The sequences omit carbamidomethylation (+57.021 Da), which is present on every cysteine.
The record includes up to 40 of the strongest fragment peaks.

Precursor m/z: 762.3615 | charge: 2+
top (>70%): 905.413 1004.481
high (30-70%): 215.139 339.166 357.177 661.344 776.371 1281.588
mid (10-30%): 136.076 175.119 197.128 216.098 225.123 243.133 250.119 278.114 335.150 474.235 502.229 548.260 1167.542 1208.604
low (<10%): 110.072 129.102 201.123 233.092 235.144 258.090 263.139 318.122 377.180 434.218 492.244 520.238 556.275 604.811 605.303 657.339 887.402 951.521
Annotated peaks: 175.12: y1, 335.15: y2, 434.22: y3, 548.26: y4, 661.34: y5, 776.37: y6, 905.41: y7, 1004.48: y8, 1167.54: y9, 1281.59: y10, 243.13: b2, 357.18: b3, 520.24: b4, 318.12: y2-17, 887.40: y7-18, 225.12: b2-18, 339.17: b3-18, 502.23: b4-18, 215.14: a2, 492.24: a4, 235.14: internal YV-28, 250.12: internal NY-28, 263.14: internal YV, 278.11: internal NY, 377.18: internal NYV, 136.08: immonium Y
Possible peptides:
* EINYVEDINVCR (confidence 99%)
Modified residues: only the fixed ones
Elemental formula: C64H102N18O23S
Matched intensity: 81%
Cleavages seen: 10 of 11
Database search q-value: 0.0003

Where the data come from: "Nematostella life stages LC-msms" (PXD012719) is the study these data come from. Taxon: Nematostella vectensis. Protein digestion was performed with trypsin. Source instrument: Q Exactive. The peak lists were processed by MaxQuant, which moves fragments of known charge to their 1+ m/z.